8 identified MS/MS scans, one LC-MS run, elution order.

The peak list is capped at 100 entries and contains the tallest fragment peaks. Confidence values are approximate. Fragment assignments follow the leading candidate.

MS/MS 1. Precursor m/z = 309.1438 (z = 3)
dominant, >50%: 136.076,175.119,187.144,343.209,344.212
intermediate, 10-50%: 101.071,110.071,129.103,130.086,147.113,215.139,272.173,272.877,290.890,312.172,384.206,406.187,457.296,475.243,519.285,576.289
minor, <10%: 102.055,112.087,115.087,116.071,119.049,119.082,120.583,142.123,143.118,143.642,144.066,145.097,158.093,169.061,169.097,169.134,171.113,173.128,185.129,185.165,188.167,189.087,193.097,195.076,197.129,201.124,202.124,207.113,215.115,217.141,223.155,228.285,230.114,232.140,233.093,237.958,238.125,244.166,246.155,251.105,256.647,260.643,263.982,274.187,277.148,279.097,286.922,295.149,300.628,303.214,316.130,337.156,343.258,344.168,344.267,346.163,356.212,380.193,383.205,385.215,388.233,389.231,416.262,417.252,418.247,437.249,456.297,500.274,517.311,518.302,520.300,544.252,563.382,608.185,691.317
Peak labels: 136.076 [Imm-Y], 175.119 [y1], 110.071 [Imm-H], 475.243 [y3], 576.289 [y4], 207.113 [a2], 691.317 [y5], 112.087 [Imm-R-NH3], 158.093 [y1-NH3], 346.163 [y5(2+)], 238.125 [y3(2+)], 337.156 [y5-H2O(2+)], 295.149 [y2-NH3]
Assignment: AYDTYHR [98%]
Monoisotopic mass: 924.4090 Da; Bond coverage: 4 of 6; Neutral mass: 924.410 Da

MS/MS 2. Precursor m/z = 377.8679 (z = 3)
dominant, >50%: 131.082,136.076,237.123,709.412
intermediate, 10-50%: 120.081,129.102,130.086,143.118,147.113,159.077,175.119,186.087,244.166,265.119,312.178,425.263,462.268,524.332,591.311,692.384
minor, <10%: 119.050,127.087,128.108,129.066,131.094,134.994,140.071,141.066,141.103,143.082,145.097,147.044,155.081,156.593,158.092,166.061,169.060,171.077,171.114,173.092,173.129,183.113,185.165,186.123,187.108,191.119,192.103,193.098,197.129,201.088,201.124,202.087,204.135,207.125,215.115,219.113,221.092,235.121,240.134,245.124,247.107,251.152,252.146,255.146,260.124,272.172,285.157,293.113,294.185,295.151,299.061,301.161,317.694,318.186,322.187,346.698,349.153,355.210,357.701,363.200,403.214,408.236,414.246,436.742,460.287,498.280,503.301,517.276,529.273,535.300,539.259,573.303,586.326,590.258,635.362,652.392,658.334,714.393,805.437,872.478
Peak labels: 136.076 [Imm-Y], 131.082 [a2], 237.123 [int(TY-CO)], 709.412 [y6], 175.119 [y1], 425.263 [y3], 312.178 [y2], 524.332 [y4], 159.077 [b2], 265.119 [int(TY)], 186.087 [int(GQ)], 692.384 [y6-NH3], 173.092 [int(AT)], 295.151 [y2-NH3], 872.478 [y7], 652.392 [y5], 318.186 [y5-NH3(2+)], 247.107 [int(TY-H2O)], 158.092 [y1-NH3], 193.098 [int(YG-CO)], 355.210 [y6(2+)], 349.153 [int(YGQ)], 285.157 [int(GQV)], 251.152 [int(IH)], 156.593 [y2(2+)], 635.362 [y5-NH3], 436.742 [y7(2+)], 590.258 [b6-H2O], 346.698 [y6-NH3(2+)], 145.097 [int(AT-CO)], 221.092 [int(YG)], 155.081 [int(AT-H2O)], 141.066 [b2-H2O], 260.124 [b3], 408.236 [y3-NH3]
Assignment: SATYGQVIHR [99%]
Monoisotopic mass: 1130.5833 Da; Bond coverage: 8 of 9; Neutral mass: 1130.582 Da

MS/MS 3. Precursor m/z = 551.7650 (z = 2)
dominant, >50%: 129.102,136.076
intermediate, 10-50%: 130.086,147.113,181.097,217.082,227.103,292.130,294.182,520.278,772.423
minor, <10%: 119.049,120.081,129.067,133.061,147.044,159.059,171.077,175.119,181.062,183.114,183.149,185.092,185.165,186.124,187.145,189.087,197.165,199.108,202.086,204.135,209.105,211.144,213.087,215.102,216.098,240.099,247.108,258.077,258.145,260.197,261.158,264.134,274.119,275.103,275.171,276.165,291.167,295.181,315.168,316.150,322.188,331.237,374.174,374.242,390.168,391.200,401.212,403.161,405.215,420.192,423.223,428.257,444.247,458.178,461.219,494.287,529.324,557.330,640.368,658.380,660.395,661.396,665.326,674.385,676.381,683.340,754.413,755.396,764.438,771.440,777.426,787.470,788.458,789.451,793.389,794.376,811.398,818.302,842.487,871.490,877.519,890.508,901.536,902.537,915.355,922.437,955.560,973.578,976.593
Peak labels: 136.076 [Imm-Y], 129.102 [y1-H2O], 520.278 [y4], 294.182 [y2], 147.113 [y1], 130.086 [y1-NH3], 292.130 [b2], 227.103 [int(PE)], 683.340 [y5], 120.081 [Imm-F], 794.376 [y6-NH3], 922.437 [y7-NH3], 374.174 [int(PEF)], 275.103 [b2-NH3], 793.389 [y6-H2O], 811.398 [y6], 264.134 [a2], 403.161 [b3-NH3], 405.215 [y3-H2O], 420.192 [b3], 199.108 [int(PE-CO)], 423.223 [y3], 390.168 [int(YPE)], 274.119 [b2-H2O], 665.326 [y5-H2O]
Assignment: YQQYPEFK [99%]
Monoisotopic mass: 1101.5131 Da; Bond coverage: 6 of 7; Neutral mass: 1101.515 Da
Likely interfering peptide: KALQSLEALK (2+, m/z 550.84): 260.197 [y2], 331.237 [y3], 660.395 [y6], 788.458 [y7], 901.536 [y8]

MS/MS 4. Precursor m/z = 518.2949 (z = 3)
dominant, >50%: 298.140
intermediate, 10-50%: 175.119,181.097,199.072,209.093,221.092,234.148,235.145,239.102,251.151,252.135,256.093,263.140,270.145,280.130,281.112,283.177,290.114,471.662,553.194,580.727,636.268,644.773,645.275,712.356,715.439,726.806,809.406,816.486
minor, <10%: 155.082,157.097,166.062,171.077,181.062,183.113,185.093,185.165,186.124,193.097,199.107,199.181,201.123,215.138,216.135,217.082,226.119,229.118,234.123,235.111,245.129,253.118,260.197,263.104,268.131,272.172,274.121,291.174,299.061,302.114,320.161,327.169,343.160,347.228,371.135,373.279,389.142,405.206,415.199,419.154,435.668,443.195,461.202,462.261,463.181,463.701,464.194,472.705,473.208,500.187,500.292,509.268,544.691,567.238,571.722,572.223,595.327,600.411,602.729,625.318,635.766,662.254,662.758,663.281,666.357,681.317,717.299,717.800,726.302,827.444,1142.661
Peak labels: 715.439 [y6], 816.486 [y7], 1142.661 [y11], 260.197 [y2], 666.357 [b8], 600.411 [y5], 595.327 [b7], 373.279 [y3], 226.119 [b3]
Assignment: AGPGKPSAATDNLLIK [90%]
Monoisotopic mass: 1551.8621 Da; Bond coverage: 9 of 15; Neutral mass: 1551.863 Da

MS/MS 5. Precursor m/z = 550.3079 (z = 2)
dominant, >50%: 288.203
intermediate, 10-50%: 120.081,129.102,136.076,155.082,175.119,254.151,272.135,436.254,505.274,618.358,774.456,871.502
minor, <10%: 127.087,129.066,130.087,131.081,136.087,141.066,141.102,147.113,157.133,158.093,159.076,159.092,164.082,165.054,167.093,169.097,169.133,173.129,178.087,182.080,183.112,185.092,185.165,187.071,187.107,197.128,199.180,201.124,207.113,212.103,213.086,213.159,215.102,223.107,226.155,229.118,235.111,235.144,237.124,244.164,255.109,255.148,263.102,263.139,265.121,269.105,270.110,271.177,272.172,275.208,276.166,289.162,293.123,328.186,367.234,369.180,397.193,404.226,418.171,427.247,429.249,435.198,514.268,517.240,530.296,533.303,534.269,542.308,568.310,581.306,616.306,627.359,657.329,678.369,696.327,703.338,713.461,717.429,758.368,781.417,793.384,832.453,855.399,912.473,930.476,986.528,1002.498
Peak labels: 175.119 [y1], 618.358 [y5], 774.456 [y7], 436.254 [y8(2+)], 871.502 [y8], 505.274 [y4], 254.151 [int(PGV)], 717.429 [y6], 201.124 [a2], 229.118 [b2], 158.093 [y1-NH3], 270.110 [int(DPG)], 404.226 [y3], 367.234 [int(PGVL)], 986.528 [y9], 427.247 [y8-H2O(2+)], 369.180 [int(DPGV)], 276.166 [y2]
Assignment: IDPGVLTQTR [99%]
Monoisotopic mass: 1098.6033 Da; Bond coverage: 9 of 9; Neutral mass: 1098.601 Da

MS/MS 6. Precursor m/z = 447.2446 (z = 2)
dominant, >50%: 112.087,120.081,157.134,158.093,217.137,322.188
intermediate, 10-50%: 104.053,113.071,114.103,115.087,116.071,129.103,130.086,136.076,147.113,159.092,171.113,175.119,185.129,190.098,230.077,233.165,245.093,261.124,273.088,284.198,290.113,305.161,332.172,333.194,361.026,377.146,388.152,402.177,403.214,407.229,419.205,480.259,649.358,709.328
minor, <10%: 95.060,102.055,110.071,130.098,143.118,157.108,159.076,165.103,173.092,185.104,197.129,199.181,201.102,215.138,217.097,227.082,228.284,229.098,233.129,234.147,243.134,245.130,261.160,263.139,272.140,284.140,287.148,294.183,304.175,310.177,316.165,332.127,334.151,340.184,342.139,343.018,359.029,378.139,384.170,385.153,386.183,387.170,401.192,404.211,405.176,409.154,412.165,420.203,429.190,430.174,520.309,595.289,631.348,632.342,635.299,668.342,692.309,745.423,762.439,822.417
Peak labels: 217.137 [a2], 407.229 [y3], 104.053 [Imm-M], 147.113 [y1], 129.103 [y1-H2O], 136.076 [Imm-Y], 130.086 [y1-NH3], 649.358 [y5], 310.177 [y2], 245.130 [b2], 520.309 [y4], 762.439 [y6], 102.055 [Imm-E], 631.348 [y5-H2O], 745.423 [y6-NH3]
Assignment: MIELPYK [99%]
Monoisotopic mass: 892.4728 Da; Bond coverage: 6 of 6; Neutral mass: 892.475 Da

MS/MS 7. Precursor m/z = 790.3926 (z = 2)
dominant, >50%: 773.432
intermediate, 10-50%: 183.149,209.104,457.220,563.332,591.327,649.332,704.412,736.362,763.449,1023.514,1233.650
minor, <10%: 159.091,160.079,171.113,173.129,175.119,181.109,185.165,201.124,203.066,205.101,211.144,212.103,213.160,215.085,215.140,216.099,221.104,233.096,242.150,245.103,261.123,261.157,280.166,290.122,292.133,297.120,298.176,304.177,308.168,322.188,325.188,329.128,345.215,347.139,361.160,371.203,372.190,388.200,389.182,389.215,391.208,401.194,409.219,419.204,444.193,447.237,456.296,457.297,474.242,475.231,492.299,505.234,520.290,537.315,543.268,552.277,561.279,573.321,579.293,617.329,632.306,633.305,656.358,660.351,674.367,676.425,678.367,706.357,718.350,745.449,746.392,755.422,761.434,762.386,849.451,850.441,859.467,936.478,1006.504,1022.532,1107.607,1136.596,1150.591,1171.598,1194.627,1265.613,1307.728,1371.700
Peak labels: 1023.514 [y9], 649.332 [y5], 1233.650 [y11], 736.362 [y6], 215.085 [b2-H2O], 329.128 [b3-H2O], 936.478 [y8], 233.096 [b2], 261.157 [y2], 347.139 [b3], 205.101 [a2], 849.451 [y7], 1136.596 [y10], 298.176 [int(PIS)], 632.306 [y5-NH3], 325.188 [int(NPI)], 444.193 [b4], 372.190 [y3-NH3], 389.215 [y3], 371.203 [y3-H2O], 552.277 [y4], 617.329 [y11(2+)], 389.182 [int(PYQ)], 718.350 [y6-H2O], 280.166 [int(PIS-H2O)]
Assignment: MTNPISSLSPYQNK [99%]
Monoisotopic mass: 1578.7712 Da; Bond coverage: 11 of 13; Neutral mass: 1578.771 Da
Likely interfering peptide: SDLDQYLLQNESR (2+, m/z 790.88): 175.119 [y1], 203.066 [b2], 505.234 [y4], 859.467 [y7], 1022.532 [y8], 1150.591 [y9], 1265.613 [y10]

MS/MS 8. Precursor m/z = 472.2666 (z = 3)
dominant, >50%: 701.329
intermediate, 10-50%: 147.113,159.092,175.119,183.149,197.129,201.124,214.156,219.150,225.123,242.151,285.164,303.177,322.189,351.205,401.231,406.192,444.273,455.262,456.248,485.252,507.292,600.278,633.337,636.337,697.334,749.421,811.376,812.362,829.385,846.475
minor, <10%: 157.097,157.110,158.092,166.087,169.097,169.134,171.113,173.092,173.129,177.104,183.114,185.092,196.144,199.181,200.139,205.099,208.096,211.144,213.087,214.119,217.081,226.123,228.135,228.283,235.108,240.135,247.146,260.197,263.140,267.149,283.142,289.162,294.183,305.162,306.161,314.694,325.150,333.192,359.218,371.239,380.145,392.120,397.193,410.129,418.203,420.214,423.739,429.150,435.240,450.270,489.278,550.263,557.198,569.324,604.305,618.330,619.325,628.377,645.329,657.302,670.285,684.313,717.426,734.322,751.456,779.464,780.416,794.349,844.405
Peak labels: 147.113 [y1], 285.164 [b5(2+)], 636.337 [y6], 846.475 [y8], 351.205 [y3], 507.292 [y5], 401.231 [b3], 749.421 [y7], 294.183 [y2], 779.464 [b7], 618.330 [y6-H2O], 569.324 [b5], 450.270 [y4], 423.739 [y8(2+)], 333.192 [y3-H2O]
Assignment: RPFAPPLEGVGFK [99%]
Monoisotopic mass: 1413.7769 Da; Bond coverage: 9 of 12; Neutral mass: 1413.778 Da

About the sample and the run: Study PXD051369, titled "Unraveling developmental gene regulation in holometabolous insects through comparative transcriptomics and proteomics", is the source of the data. The sample was taken from Bombyx mori. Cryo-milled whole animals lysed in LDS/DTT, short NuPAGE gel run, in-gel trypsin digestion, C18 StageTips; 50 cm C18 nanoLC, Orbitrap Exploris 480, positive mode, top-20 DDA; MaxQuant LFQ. Sample details: material: whole animal; time: egg, freshly laid (white); stage: egg. The protease used was trypsin. The peptide ions were fragmented by HCD; the mass spectrometer was Orbitrap Exploris 480.